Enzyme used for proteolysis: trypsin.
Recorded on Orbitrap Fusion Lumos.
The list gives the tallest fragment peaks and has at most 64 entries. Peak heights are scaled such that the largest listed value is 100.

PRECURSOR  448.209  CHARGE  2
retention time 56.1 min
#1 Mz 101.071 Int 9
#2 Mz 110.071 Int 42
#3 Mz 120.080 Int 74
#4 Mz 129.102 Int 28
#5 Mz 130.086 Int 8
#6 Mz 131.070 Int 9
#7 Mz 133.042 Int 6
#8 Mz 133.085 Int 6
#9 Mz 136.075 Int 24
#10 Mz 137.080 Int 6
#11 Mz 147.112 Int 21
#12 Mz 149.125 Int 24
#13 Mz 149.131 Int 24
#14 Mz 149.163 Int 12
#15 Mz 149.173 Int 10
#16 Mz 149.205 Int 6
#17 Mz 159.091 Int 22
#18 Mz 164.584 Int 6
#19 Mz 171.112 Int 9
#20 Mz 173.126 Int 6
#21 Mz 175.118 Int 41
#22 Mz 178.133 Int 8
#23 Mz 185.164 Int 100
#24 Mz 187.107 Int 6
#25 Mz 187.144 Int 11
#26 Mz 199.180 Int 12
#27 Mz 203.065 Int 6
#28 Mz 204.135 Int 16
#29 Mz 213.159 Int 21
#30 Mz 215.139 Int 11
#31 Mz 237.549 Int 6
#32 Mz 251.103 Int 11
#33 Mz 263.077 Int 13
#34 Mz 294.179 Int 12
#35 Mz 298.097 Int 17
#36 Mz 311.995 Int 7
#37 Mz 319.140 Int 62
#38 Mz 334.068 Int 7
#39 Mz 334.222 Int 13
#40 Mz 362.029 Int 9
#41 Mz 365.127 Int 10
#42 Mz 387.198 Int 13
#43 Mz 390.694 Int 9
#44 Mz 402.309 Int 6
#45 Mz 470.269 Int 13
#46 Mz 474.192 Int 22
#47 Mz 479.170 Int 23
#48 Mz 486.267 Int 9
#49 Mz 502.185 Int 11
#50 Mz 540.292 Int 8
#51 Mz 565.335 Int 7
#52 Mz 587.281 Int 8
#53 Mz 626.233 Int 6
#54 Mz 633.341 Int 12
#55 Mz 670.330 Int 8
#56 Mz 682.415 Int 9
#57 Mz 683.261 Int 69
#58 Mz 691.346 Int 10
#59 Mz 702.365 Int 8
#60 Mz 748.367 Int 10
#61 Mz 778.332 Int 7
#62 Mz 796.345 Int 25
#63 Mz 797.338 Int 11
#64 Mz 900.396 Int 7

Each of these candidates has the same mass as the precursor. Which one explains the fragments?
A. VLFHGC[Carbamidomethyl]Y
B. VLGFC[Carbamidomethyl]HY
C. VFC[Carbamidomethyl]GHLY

It's B: VLGFC[Carbamidomethyl]HY.

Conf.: near certain
Matched peaks: 110.071 (immonium H), 120.080 (immonium F), 133.042 (immonium C(cam)), 136.075 (immonium Y), 137.080 (immonium Y M+1), 171.112 (internal LG), 185.164 (a2), 213.159 (b2), 298.097 (internal C[Carbamidomethyl]H), 319.140 (y2), 365.127 (internal GFC[Carbamidomethyl]), 479.170 (y3), 502.185 (internal GFC[Carbamidomethyl]H), 626.233 (y4), 683.261 (y5), 796.345 (y6)